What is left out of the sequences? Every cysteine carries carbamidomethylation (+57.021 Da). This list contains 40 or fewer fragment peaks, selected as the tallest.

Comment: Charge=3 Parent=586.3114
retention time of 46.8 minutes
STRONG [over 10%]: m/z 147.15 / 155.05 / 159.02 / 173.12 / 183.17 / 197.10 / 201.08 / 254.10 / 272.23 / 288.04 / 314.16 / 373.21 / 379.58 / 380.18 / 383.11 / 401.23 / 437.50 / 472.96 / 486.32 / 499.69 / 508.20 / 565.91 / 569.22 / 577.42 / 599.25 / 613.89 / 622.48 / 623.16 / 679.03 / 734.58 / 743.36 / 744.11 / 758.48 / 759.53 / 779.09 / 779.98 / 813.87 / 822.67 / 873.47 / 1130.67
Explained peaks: {"y1": 147.15, "y7": 758.48, "y8": 873.47, "y8++": 437.50, "y9++": 472.96, "y10++": 508.20, "y11": 1130.67, "y11++": 565.91, "y12++": 622.48, "y13++": 679.03, "y14++": 743.36, "y15++": 779.09, "y16++": 822.67, "b2": 201.08, "b3": 272.23, "b4": 401.23, "y14-H2O++": 734.58, "b2-H2O": 183.17, "b3-H2O": 254.10, "a2": 173.12, "a4": 373.21, "a5": 486.32, "y7 13C": 759.53}
What it could be: {"LSAELLDAAN[Deamidated]NRGNAVK": 0.70, "LSAELLDAANNRGN[Deamidated]AVK": 0.15, "LSAELLDAANN[Deamidated]RGNAVK": 0.05}
Protein: Small ribosomal subunit protein uS7 (rpsG, A9W4P7)
Residues: 120-136

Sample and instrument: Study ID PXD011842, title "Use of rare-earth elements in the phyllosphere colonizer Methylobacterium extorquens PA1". The sample was taken from Methylorubrum extorquens PA1. The sample: strain: PA1; material: bacterial cells. The digesting enzyme was trypsin. Spectra were recorded on Orbitrap Fusion using HCD fragmentation. The fragment scans are low resolution (about ±0.5 m/z).